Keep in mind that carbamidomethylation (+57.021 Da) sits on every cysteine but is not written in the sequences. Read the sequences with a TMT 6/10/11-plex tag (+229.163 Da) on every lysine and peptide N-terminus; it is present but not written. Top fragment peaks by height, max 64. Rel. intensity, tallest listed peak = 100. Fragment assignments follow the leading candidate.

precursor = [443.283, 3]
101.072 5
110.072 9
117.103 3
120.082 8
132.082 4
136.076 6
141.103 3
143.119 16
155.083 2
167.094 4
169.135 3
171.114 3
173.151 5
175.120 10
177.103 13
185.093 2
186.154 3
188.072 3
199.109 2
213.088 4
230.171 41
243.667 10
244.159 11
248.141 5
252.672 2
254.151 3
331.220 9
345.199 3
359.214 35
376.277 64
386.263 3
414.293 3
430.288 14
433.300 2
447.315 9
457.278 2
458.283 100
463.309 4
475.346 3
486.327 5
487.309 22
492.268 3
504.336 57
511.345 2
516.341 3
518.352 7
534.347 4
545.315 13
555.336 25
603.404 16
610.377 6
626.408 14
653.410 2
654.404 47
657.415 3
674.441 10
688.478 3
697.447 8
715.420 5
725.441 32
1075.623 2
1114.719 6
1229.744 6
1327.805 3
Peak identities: 458.283 (b2), 376.277 (y1), 504.336 (y2), 654.404 (b4), 230.171 (cleaved tag), 359.214 (b1), 725.441 (b5), 555.336 (b3), 487.309 (y2-17), 603.404 (y3), 143.119 (internal-VA-28), 626.408 (a4), 430.288 (a2), 244.159 (y2-17^2+), 674.441 (y4), 331.220 (a1), 697.447 (a5), 101.072 (Imm-Q), 486.327 (y2-18), 171.114 (internal-VA), 657.415 (y4-17), 252.672 (y2^2+)
Sequences that fit:
  EVPVAVQK	almost certain, 99%
Modifications: only the fixed ones
Molecular formula: C55[13C]8H108N12[15N]2O16
Theoretical neutral mass: 1326.8277 Da
Explained intensity: 73%
Species: Cupriavidus necator
Precursor neutral mass: 1326.827 Da
Order taken from the database: none

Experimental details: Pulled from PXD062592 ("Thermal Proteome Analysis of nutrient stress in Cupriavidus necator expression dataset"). Organism: Cupriavidus necator H16. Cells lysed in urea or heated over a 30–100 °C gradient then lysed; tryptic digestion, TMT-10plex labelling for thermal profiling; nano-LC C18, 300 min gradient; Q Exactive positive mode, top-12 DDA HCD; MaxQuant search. The sample: strain: H16; material: cells. The digesting enzyme was trypsin. Instrument of acquisition: Q Exactive. Multiply charged fragments may be listed at their singly charged m/z, since the data were charge-deconvoluted.